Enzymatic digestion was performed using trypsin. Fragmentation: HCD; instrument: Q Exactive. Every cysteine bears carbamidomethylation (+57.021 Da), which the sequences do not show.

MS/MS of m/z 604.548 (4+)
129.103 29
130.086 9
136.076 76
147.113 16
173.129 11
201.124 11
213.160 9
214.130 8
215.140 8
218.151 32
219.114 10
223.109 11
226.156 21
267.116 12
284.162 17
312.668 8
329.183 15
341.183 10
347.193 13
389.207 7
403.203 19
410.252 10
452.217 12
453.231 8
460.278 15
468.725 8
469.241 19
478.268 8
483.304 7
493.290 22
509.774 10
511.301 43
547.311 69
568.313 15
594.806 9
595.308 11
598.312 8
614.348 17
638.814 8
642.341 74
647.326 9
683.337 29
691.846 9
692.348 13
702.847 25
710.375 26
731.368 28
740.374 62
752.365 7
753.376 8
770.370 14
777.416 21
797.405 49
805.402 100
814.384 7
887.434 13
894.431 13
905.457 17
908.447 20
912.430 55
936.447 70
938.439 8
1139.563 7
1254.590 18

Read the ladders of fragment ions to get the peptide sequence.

The neutral mass is 2414.163 Da for the 4+ precursor at m/z 604.548.

y ions in order from the C-terminus, measured from water plus a proton (19.018):
y1 147.113: +128.095 = K
y2 218.151: +71.038 = A
y3 347.193: +129.042 = E
y4 460.278: +113.085 = L/I
y5 547.311: +87.033 = S
y6 710.375: +163.064 = Y
y7 797.405: +87.030 = S
y8 912.430: +115.025 = D
y10 1139.563: +227.133 = a mass that would fit A + R, or L/I + N, or Q + V
y11 1254.590: +115.027 = D
Last y ion to whole peptide (MH+): 1160.58 = a stretch of undetermined residues

b series | from N-terminus | start H+ (1.007):
b2 214.130: +213.123 = a mass that would fit G + R, or N + V
b4 410.252: +196.122 = a mass that would fit P + V
b5 511.301: +101.049 = T
b6 642.341: +131.040 = M
b7 805.402: +163.061 = Y
b8 936.447: +131.045 = M

Given the precursor mass, the b ion at 936.447 and the y ion at 1254.590 break bonds that are 225.14 apart: a mass that would fit K + P

So far the sequence reads [213.123][196.122]TMYM[225.14]D[227.133]DSYSLEAK, with masses in place of the unread parts. Any L could be I.

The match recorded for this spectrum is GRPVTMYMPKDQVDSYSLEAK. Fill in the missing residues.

GR accounts for the 213.123 gap (calc. 213.123).
PV accounts for the 196.122 gap (calc. 196.121).
PK accounts for the 225.14 gap (calc. 225.148).
QV accounts for the 227.133 gap (calc. 227.127).
Peptide mass: 2414.161 Da (calculated).

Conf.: confident, 99%
Peak identities:
  147.113 y1
  218.151 y2
  347.193 y3
  460.278 y4
  547.311 y5
  710.375 y6
  797.405 y7
  912.430 y8
  1139.563 y10
  1254.590 y11
  691.846 y12++
  740.374 y13++
  214.130 b2
  410.252 b4
  511.301 b5
  642.341 b6
  805.402 b7
  403.203 b7++
  936.447 b8
  468.725 b8++
  638.814 b11++
  702.847 b12++
  129.103 y1-H2O
  130.086 y1-NH3
  201.124 y2-NH3
  329.183 y3-H2O
  894.431 y8-H2O
  683.337 y12-NH3++
  731.368 y13-H2O++
  493.290 b5-H2O
  312.668 b6-H2O++
  483.304 a5
  614.348 a6
  908.447 a8
  226.156 int. PK
  341.183 int. PKD
  469.241 int. PKDQ
  568.313 int. PKDQV
  136.076 immonium Y
  692.348 y12++ isotope